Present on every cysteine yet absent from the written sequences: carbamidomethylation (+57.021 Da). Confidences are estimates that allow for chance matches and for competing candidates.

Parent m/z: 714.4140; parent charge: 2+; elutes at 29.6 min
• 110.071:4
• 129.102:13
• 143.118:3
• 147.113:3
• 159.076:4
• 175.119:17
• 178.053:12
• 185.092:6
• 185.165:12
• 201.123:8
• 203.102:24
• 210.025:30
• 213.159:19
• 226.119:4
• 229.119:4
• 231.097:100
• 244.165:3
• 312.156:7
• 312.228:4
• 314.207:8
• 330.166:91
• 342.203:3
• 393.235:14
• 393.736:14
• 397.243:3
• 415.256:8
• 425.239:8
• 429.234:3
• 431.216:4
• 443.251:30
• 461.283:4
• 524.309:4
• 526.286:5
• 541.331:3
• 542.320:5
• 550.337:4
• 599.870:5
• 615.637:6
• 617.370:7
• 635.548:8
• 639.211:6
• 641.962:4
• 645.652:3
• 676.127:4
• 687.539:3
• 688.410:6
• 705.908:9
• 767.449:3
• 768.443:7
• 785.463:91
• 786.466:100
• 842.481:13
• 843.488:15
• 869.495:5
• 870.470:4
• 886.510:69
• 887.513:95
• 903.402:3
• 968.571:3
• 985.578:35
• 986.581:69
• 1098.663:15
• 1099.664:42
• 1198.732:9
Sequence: TEVLVTPAGVASKR
Est. probability: 0.99
Formula: C62H110N18O20
Explained intensity: 56%
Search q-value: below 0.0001
From protein: Ladinin-1 (Lad1, P57016)
Position in protein: 440-453
Organism: Mus musculus
Neutral mass: 1426.813 Da
Order not shown by the fragments: T1-E2, G9-V10, A11-K13
Peak assignments:
• 110.071:4 = unassigned
• 129.102:13 = unassigned
• 143.118:3 = unassigned
• 147.113:3 = unassigned
• 159.076:4 = int. AS
• 175.119:17 = y1
• 178.053:12 = unassigned
• 185.092:6 = unassigned
• 185.165:12 = int. VL-CO
• 201.123:8 = int. VT
• 203.102:24 = a2
• 210.025:30 = unassigned
• 213.159:19 = int. VL
• 226.119:4 = int. PAG
• 229.119:4 = int. EV
• 231.097:100 = b2
• 244.165:3 = unassigned
• 312.156:7 = b3-H2O
• 312.228:4 = int. VLV
• 314.207:8 = int. LVT
• 330.166:91 = b3
• 342.203:3 = int. EVL
• 393.235:14 = y8^2
• 393.736:14 = y8^2 13C
• 397.243:3 = unassigned
• 415.256:8 = a4
• 425.239:8 = b4-H2O
• 429.234:3 = unassigned
• 431.216:4 = unassigned
• 443.251:30 = b4
• 461.283:4 = y4
• 524.309:4 = b5-H2O
• 526.286:5 = unassigned
• 541.331:3 = unassigned
• 542.320:5 = b5
• 550.337:4 = unassigned
• 599.870:5 = unassigned
• 615.637:6 = unassigned
• 617.370:7 = y6
• 635.548:8 = unassigned
• 639.211:6 = unassigned
• 641.962:4 = unassigned
• 645.652:3 = unassigned
• 676.127:4 = unassigned
• 687.539:3 = unassigned
• 688.410:6 = y7
• 705.908:9 = precursor-NH3^2
• 767.449:3 = y8-H2O
• 768.443:7 = y8-NH3
• 785.463:91 = y8
• 786.466:100 = unassigned
• 842.481:13 = unassigned
• 843.488:15 = unassigned
• 869.495:5 = unassigned
• 870.470:4 = unassigned
• 886.510:69 = y9
• 887.513:95 = unassigned
• 903.402:3 = unassigned
• 968.571:3 = unassigned
• 985.578:35 = y10
• 986.581:69 = unassigned
• 1098.663:15 = y11
• 1099.664:42 = unassigned
• 1198.732:9 = unassigned

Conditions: The specimen is from Mus musculus. The protease used was trypsin. The spectra come from Orbitrap Eclipse, and fragmentation was by HCD.